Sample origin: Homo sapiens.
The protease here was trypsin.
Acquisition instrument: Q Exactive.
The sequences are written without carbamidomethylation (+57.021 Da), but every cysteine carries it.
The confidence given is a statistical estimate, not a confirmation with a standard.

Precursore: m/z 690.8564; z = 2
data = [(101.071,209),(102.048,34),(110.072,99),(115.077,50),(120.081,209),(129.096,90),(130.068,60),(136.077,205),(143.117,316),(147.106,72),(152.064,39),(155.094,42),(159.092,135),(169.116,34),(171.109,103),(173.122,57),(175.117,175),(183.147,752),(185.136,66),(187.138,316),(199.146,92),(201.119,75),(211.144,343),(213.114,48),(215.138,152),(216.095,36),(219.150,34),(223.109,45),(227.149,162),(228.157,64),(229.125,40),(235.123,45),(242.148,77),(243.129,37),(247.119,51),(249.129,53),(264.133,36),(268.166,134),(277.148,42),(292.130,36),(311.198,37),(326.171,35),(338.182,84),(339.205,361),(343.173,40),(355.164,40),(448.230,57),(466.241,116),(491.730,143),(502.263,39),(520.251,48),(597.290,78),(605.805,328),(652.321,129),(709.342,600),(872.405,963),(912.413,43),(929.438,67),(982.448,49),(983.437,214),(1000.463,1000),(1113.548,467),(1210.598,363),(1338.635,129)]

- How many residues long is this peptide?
  A total of 11 residues.

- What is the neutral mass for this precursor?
  Computed: 1379.698 Da. Method: (m/z − 1.00728) × 2.

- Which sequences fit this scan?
  * GLPLQYGWQYR (99%)

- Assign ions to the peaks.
  immonium Q (101.071), immonium Y (136.077), a2 (143.117), immonium W (159.092), y1 (175.117), LP-CO internal (183.147), LP internal (211.144), LQ internal (242.148), QY-CO internal (264.133), b3 (268.166), QY internal (292.130), y2 (338.182), PLQ internal (339.205), y3-H2O (448.230), y3 (466.241), PLQY internal (502.263), y9-NH3++ (597.290), y9++ (605.805), y4 (652.321), y5 (709.342), y6 (872.405), y7-NH3 (983.437), y7 (1000.463), y8 (1113.548), y9 (1210.598)

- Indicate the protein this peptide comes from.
  Protein LEG1 homolog (LEG1, Q6P5S2), residues 89 to 99.

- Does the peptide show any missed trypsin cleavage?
  Missed sites: 0.

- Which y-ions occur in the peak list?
  y1, y2, y3, y4, y5, y6, y7, y8 and y9.

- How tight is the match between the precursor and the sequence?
  From the calculated m/z, 690.8566, an error of -0.3 ppm follows.